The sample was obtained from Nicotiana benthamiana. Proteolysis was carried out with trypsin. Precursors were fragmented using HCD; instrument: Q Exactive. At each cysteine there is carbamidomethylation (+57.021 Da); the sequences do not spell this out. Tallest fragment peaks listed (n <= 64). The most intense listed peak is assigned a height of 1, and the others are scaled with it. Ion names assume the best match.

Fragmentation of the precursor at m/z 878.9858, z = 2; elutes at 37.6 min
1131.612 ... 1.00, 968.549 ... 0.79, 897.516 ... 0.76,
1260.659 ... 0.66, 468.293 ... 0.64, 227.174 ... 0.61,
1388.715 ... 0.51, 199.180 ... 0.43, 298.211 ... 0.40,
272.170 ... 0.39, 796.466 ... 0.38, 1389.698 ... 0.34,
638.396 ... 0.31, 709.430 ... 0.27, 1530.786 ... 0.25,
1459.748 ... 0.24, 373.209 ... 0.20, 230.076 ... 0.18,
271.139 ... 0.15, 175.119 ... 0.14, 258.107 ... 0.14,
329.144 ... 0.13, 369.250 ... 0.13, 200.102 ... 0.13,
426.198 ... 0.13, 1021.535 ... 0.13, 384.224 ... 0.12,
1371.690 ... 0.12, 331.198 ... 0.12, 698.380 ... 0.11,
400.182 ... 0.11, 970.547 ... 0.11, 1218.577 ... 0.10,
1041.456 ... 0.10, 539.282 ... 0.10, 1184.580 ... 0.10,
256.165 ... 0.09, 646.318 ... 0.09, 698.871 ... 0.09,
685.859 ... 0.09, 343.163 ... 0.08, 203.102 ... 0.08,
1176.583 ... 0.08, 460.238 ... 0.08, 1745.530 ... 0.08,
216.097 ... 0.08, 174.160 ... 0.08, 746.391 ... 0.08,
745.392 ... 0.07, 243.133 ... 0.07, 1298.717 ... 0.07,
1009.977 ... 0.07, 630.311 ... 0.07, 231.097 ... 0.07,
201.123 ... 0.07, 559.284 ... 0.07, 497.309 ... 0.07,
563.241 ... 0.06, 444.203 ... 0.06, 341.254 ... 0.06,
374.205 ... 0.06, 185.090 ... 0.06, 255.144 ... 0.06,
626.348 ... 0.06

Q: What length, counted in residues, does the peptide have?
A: A total of 17 residues.

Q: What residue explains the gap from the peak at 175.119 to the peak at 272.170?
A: That is a gap of 97.051, so it matches proline (P) (residue mass 97.053).

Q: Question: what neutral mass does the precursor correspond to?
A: 1755.957 Da, obtained as 2 × (m/z − 1.00728).

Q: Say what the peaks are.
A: y1 +R at 175.119; y2 +P at 272.170; y4 +PV at 468.293; y6 +GL at 638.396; y7 +A at 709.430; y8 +S at 796.466; y9 +T at 897.516; y10 +A at 968.549; y11 +Y at 1131.612; y12 +E at 1260.659; y13 +Q at 1388.715; y14 +A at 1459.748; y15 +A at 1530.786; b2 +LL at 227.174; b3 +A at 298.211; b4 +A at 369.250; b5 +Q at 497.309; b6 +E at 626.348; b12 at 1176.583; y2-NH3 at 255.144; y13-NH3 at 1371.690; y13-H2O^2 at 685.859; a2 at 199.180; a4 at 341.254; int(AQ) at 200.102; int(SAG) at 216.097; int(LAA) at 256.165; int(QE) at 258.107; int(AAQ) at 271.139; int(AQE) at 329.144; int(LAAQ) at 384.224; int(AAQE) at 400.182

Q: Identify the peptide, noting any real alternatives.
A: LLAAQEYATSAGLPVPR
Reliability: near certain

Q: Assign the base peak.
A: The peak at m/z 1131.612 is y11: the last 11 residues (YATSAGLPVPR), charge 1+.

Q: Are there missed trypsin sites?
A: Missed sites: 0.

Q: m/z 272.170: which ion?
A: The peak at m/z 272.170 is assigned to y2, which represents the last 2 residues (PR), charge 1+.